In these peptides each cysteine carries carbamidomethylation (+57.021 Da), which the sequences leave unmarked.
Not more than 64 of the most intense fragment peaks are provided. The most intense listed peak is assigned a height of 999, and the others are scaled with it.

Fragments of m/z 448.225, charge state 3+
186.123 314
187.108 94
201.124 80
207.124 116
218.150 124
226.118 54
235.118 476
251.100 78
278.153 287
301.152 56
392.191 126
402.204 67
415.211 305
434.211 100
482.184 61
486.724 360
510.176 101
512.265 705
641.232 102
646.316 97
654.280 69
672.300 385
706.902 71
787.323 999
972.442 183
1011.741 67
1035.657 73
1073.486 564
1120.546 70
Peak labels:
186.123,internal-GK
201.124,internal-VT
207.124,internal-PH-28
235.118,internal-PH
278.153,y2
301.152,internal-GKD
415.211,y3
486.724,y8^2
510.176,internal-DCPH
512.265,y4
672.300,y5
787.323,y6
972.442,y8
1073.486,y9
ID: AVVTGKDCPHMK
Probability correct: 0.99
Elemental formula: C56H95N17O17S2
Theoretical neutral mass: 1341.6533 Da
From protein: Engulfment and cell motility protein 1 (ELMO1, Q92556)
Position in protein: 615-626
Organism: Homo sapiens
Measured neutral mass: 1341.653 Da
Stretches of unproven order: A1-V3, G5-K6, M11-K12

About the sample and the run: The sample was taken from Homo sapiens. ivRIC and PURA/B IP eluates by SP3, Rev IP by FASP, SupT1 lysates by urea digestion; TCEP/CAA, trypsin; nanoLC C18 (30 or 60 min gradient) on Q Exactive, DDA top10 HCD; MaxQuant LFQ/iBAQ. Sample conditions: strain: SupT1; material: Flag immunoprecipitate from cell lysate. The digesting enzyme was trypsin. The peptides were measured on Q Exactive. Fragment peaks have been charge-reduced to 1+ wherever their charge could be determined.